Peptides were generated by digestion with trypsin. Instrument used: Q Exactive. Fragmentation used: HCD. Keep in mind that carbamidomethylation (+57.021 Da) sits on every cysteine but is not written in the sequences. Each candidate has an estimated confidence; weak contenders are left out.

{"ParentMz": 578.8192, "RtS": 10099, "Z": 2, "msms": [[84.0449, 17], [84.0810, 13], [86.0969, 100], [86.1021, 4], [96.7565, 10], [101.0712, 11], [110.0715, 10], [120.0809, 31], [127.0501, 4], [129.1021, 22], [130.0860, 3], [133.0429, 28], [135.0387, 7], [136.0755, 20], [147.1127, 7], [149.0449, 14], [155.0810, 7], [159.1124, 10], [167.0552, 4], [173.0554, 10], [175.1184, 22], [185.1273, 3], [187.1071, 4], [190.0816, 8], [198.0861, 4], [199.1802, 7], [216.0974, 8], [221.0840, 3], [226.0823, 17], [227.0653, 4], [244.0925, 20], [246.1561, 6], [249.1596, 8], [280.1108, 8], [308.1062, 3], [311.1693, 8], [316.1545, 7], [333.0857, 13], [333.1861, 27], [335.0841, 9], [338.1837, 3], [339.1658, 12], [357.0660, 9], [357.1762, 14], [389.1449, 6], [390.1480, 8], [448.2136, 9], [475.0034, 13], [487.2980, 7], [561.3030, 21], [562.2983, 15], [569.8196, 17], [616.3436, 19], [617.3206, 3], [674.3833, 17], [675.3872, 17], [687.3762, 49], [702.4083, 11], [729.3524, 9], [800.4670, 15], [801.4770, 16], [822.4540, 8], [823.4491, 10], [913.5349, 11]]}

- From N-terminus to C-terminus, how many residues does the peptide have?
  It has 10 residues.

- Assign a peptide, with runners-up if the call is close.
  QDLLAEQLAR
Confidence in the match: 99%

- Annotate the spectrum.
  84.0449,imm E-H2O
86.0969,imm L/I
101.0712,a1
175.1184,y1
216.0974,a2
226.0823,b2-H2O
227.0653,b2-NH3
244.0925,b2
246.1561,y2
339.1658,b3-H2O
357.1762,b3
487.2980,y4
569.8196,precursor-H2O 2+
616.3436,y5
687.3762,y6
800.4670,y7
913.5349,y8
Apparently also in the isolation window: GDCFILDTGR (2+, m/z 577.27): b2 173.0554, b3 333.0857, y3 333.1861, y4 448.2136, y6 674.3833